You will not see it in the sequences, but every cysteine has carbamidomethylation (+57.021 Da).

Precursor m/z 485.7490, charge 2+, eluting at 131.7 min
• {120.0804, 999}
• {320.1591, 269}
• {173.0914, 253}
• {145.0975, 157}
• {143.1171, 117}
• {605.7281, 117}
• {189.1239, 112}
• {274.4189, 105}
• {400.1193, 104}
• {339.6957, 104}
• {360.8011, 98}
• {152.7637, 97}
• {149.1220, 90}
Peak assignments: 189.1239 [y(2) +AV], 173.0914 [b(2) +TA], 320.1591 [b(3) +F], 145.0975 [a(2)], 120.0804 [F immonium]
Proposed sequence: TAFISDFAV, probability 50%
Neutral mass: 969.483 Da

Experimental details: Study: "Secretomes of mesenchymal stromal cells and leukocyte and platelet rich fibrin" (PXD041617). The sample was prepared from Homo sapiens. Recorded for this sample: material: L-PRF conditioned medium; extract: conditioned medium, 3 kDa ultrafiltration. Digested with trypsin. Acquired on LTQ Orbitrap Elite with HCD.